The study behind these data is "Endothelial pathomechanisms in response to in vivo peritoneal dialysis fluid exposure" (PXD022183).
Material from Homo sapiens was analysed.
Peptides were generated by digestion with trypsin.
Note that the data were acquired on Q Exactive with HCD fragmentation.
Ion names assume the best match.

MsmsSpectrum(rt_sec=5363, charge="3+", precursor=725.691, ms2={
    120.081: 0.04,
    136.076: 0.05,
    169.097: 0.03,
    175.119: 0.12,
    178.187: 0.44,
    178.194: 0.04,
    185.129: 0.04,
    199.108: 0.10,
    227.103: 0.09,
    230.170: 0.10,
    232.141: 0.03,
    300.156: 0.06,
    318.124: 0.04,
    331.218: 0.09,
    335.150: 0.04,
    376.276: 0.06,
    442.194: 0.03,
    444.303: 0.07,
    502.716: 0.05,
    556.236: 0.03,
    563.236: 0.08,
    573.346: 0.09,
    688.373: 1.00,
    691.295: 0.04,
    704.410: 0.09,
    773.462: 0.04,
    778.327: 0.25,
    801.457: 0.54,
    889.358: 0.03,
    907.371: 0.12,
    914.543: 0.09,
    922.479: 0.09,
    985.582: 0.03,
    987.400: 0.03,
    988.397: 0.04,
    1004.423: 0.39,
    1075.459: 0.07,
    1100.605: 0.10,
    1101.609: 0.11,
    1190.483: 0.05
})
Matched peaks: 175.119 = y1+ +R; 335.150 = y2+ +C[Carbamidomethyl]; 563.236 = y4+ +NN; 691.295 = y5+ +Q; 778.327 = y6+ +S; 907.371 = y7+ +E; 1004.423 = y8+ +P; 502.716 = y8++; 1075.459 = y9+ +A; 1190.483 = y10+ +D; 331.218 = b1+ +[TMT6plex]-T; 444.303 = b2+ +L; 573.346 = b3+ +E; 688.373 = b4+ +D; 801.457 = b5+ +I; 914.543 = b6+ +L; 985.582 = b7+ +A; 1100.605 = b8+ +D; 318.124 = y2-NH3+; 889.358 = y7-H2O+; 987.400 = y8-NH3+; 773.462 = a5+; 169.097 = AP internal; 185.129 = LA internal; 199.108 = PE-CO internal; 227.103 = PE internal; 300.156 = LAD internal; 442.194 = PESQ internal; 556.236 = PESQN internal; 230.170 = tag ion; 1101.609 = b8+ isotope
Best hit: [TMT6plex]-TLEDILADAPESQNNC[Carbamidomethyl]R [0.99]
Chemical formula: C86[13C]4H148N25[15N]O34S
Calculated mass: 2174.0477 Da
Explained intensity: 82%
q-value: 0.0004
Source protein: Stimulator of interferon genes protein (STING1, Q86WV6)
Protein positions: 294-310
Observed mass: 2174.051 Da
Order not fixed by the main ion series: none